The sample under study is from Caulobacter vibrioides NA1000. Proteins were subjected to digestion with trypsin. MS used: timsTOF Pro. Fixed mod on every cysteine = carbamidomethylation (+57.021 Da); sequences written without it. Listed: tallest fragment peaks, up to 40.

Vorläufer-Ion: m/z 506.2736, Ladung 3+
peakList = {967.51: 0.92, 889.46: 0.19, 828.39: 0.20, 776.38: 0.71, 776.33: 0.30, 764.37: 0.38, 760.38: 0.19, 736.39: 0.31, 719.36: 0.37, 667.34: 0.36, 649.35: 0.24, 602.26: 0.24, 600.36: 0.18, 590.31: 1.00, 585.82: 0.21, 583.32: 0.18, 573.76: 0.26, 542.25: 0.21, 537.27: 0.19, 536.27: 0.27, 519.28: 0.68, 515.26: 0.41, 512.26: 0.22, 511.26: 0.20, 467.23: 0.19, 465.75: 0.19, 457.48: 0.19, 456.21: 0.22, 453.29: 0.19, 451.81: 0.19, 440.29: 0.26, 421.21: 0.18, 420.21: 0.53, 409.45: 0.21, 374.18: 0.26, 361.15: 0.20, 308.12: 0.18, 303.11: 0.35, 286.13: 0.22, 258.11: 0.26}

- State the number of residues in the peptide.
  15 residues.

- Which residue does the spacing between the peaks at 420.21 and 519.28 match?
  The distance between the peaks is 99.07, which fits the residue mass of valine (V), 99.07.

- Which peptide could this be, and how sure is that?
  IVLNMGIGEAVADSK
Confidence: 0.99

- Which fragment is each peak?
  * 258.11 = internal GEA
* 303.11 = internal NMG
* 420.21 = y4
* 440.29 = b4
* 519.28 = y5
* 590.31 = y6
* 719.36 = y7
* 776.38 = y8
* 889.46 = y9